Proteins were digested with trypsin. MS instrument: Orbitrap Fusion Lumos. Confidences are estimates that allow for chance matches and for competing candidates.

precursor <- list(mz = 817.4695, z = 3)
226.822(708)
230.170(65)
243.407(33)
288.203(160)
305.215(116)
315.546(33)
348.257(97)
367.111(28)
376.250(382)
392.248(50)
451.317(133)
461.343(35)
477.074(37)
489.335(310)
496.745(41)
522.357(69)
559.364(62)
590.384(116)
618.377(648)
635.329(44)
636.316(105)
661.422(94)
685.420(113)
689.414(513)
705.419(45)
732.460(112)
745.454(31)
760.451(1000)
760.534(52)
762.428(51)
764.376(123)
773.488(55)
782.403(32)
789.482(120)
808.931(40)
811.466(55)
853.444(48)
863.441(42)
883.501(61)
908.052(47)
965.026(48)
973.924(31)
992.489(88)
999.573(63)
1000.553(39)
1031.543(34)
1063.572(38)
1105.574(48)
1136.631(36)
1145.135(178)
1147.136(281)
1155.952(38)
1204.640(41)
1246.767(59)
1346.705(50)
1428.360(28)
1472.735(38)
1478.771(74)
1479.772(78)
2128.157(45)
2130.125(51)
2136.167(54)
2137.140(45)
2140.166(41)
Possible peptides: {"[+304.2071]-SEDQVELVEK[+304.2071]YAK[+304.2071]": 0.99}
Mods: a TMTpro tag on the N-terminus, a TMTpro tag on K10 and a TMTpro tag on K13
Molecular formula: C91[13C]21H183N19[15N]6O34
Calculated mass: 2449.3886 Da
Precursor error: -0.8 ppm
Share of listed intensity explained: 17%
Bonds covered: 11 of 12
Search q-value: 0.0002
Precursor neutral mass: 2449.387 Da
Stretches of unproven order: E2-D3
Ions assigned: intact tag (305.215), b1+ (392.248), y1+ (451.317), y2+ (522.357), y4++ (559.364), b3+ (636.316), y3+ (685.420), b4+ (764.376), precursor-H2O+++ (811.466), b5+ (863.441), b10++ (883.501), y10++ (908.052), b11++ (965.026), b6+ (992.489), b12++ (1000.553), b7+ (1105.574), b8+ (1204.640), y5+ (1246.767)